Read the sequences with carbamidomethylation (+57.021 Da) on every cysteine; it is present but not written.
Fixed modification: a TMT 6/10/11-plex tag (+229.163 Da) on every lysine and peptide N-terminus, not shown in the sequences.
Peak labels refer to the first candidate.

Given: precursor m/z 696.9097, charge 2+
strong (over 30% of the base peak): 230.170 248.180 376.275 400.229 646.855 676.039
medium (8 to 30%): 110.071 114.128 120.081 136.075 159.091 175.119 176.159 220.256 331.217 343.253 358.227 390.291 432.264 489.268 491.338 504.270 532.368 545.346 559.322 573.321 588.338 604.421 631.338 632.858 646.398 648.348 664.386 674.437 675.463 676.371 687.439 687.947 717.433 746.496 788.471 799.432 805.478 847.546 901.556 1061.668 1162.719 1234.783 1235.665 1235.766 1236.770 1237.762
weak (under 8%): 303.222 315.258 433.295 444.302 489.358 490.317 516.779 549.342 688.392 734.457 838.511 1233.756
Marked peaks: 159.091: imm(W), 230.170: tag ion, 358.227: b(1)+, 376.275: y(1)+, 489.268: b(2)+, 532.368: y(3)+, 588.338: b(3)+, 688.392: p-NH3++, 805.478: y(5)+
Putative peptide: QMVSWGVK [0.55]
Observed mass: 1391.805 Da

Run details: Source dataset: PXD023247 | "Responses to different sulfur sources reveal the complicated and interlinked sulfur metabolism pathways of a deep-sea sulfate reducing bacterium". This one is from Oceanidesulfovibrio marinus. Experimental condition: run type: fraction series; strain: CS1; material: cells. Proteins were proteolysed with trypsin. Fragmentation by HCD; spectra measured on Q Exactive Plus.